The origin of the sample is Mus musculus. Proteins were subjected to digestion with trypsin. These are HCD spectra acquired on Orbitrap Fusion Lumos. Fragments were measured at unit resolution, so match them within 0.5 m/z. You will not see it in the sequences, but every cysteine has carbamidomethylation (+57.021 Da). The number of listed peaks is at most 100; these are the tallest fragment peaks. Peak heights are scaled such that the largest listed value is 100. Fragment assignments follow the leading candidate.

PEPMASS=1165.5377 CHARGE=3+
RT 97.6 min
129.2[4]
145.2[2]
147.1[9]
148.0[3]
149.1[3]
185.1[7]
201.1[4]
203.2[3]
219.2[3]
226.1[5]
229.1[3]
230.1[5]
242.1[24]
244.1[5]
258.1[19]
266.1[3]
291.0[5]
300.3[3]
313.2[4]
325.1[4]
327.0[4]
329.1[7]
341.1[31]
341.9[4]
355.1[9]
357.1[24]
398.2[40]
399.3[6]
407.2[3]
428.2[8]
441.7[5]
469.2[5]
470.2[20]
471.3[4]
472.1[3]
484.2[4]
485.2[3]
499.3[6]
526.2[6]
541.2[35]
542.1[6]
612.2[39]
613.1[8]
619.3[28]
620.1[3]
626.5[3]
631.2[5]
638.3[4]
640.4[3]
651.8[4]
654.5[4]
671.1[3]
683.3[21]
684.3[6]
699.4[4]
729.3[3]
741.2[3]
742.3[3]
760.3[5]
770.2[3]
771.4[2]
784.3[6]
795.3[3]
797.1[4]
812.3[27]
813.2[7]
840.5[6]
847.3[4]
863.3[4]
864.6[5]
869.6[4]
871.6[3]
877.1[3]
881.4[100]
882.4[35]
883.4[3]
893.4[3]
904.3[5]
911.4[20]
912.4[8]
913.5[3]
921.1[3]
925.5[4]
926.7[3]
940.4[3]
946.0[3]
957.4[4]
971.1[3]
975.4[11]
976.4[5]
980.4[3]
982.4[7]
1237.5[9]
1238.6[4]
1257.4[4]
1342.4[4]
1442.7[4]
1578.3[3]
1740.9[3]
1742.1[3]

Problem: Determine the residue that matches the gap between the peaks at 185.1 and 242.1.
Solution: The match is glycine (G): gap 57.0, residue mass 57.0.

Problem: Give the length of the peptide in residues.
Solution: The peptide has 36 residues.

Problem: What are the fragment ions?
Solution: 881.4 (y10+), 398.2 (y4+), 612.2 (b7+), 882.4 (y10+ iso1), 541.2 (b6+), 341.1 (b4+), 619.3 (y13++), 812.3 (b9+), 242.1 (b3+), 683.3 (b8+), 911.4 (b10+), 470.2 (b5+), 147.1 (y1+), 1237.5 (y13+), 613.1 (b7+ iso1), 912.4 (b10+ iso1), 185.1 (b2+), 982.4 (b11+), 813.2 (b9+ iso1), 542.1 (b6+ iso1), 399.3 (y4+ iso1), 526.2 (y6+), 684.3 (b8+ iso1), 244.1 (y2+), 226.1 (y2-H2O+), 469.2 (y5+), 957.4 (b19++), 471.3 (b5+ iso1), 313.2 (a4+), 1238.6 (y13+ iso1), 863.3 (y10-H2O+), 640.4 (y7+)

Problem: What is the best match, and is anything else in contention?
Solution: (+42.01)-AAGVEAAAEVAATEPKM(+15.99)EEESGAPCVPSGNGAPGPK - 0.99